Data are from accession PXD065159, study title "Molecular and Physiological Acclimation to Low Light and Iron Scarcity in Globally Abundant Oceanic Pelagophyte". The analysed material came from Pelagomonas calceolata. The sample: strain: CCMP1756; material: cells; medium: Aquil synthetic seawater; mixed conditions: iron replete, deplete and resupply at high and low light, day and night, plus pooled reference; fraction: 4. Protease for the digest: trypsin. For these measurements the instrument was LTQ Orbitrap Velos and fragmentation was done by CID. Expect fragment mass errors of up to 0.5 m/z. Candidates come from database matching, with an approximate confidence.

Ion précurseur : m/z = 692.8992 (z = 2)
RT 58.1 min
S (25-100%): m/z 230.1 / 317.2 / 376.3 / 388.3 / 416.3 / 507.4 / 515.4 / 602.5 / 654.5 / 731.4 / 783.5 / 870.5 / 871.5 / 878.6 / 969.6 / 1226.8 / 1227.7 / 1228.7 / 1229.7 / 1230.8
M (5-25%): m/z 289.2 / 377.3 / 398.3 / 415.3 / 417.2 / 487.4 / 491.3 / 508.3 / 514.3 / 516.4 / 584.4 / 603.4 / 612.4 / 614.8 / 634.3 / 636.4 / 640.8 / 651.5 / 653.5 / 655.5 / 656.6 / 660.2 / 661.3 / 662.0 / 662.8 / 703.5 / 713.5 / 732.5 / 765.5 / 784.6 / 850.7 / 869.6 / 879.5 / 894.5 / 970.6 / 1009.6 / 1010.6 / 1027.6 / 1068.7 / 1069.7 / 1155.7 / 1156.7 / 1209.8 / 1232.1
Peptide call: [TMT6plex]-SVVSEFMK[TMT6plex] (99%)
Chemical formula: C57[13C]8H107N11[15N]2O17S
Precursor mass error: +0.1 ppm
Matched intensity: 64%
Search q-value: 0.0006
Species: Pelagomonas calceolata
Order not shown by the fragments: none
Peak labels: 376.3 -> y1 | 507.4 -> y2 | 654.5 -> y3 | 783.5 -> y4 | 870.5 -> y5 | 969.6 -> y6 | 1068.7 -> y7 | 317.2 -> b1 | 416.3 -> b2 | 515.4 -> b3 | 602.5 -> b4 | 731.4 -> b5 | 878.6 -> b6 | 1009.6 -> b7 | 636.4 -> y3-H2O | 765.5 -> y4-H2O | 398.3 -> b2-H2O | 584.4 -> b4-H2O | 713.5 -> b5-H2O | 289.2 -> a1 | 388.3 -> a2 | 487.4 -> a3 | 703.5 -> a5 | 377.3 -> y1 isotope | 417.2 -> b2 isotope | 508.3 -> y2 isotope | 516.4 -> b3 isotope | 603.4 -> b4 isotope | 655.5 -> y3 isotope | 732.5 -> b5 isotope | 784.6 -> y4 isotope | 871.5 -> y5 isotope | 879.5 -> b6 isotope | 970.6 -> y6 isotope | 1010.6 -> b7 isotope | 1069.7 -> y7 isotope